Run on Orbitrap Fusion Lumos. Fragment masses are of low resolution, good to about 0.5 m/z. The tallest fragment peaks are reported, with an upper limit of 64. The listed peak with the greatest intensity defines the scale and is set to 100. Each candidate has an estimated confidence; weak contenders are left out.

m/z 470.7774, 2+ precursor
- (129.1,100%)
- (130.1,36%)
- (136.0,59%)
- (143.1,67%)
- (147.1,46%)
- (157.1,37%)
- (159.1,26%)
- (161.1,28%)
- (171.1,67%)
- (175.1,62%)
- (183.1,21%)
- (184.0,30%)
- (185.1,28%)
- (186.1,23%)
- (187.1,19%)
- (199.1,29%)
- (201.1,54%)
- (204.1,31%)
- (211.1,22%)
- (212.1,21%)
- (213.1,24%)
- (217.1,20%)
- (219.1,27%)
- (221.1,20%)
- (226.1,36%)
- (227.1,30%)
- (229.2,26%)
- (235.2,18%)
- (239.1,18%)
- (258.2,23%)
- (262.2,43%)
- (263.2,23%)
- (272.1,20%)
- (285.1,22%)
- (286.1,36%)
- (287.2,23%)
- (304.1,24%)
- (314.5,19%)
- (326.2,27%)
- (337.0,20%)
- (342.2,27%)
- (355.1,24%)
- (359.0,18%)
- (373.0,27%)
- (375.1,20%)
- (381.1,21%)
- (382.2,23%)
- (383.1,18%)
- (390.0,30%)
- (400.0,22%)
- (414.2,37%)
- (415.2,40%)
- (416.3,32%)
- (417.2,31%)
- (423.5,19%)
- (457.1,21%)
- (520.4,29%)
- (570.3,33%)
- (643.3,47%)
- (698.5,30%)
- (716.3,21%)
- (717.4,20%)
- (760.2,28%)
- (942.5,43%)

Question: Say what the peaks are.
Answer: {"147.1": "y1", "204.1": "y2", "457.1": "y5", "229.2": "y5^2+", "570.3": "y6", "698.5": "y7", "129.1": "y1-H2O"}

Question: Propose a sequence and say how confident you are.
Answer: [Acetyl]-EAKLGPVGK
Match probability: 0.95

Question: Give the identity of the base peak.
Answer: Assignment for m/z 129.1: y1-H2O, i.e. the last residue (K), charge 1+ after loss of water.

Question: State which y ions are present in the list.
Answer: y1, y2, y5, y6 and y7.

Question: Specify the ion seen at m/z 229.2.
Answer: The identity of the m/z 229.2 peak is y5^2+: the last 5 residues (GPVGK), charge 2+.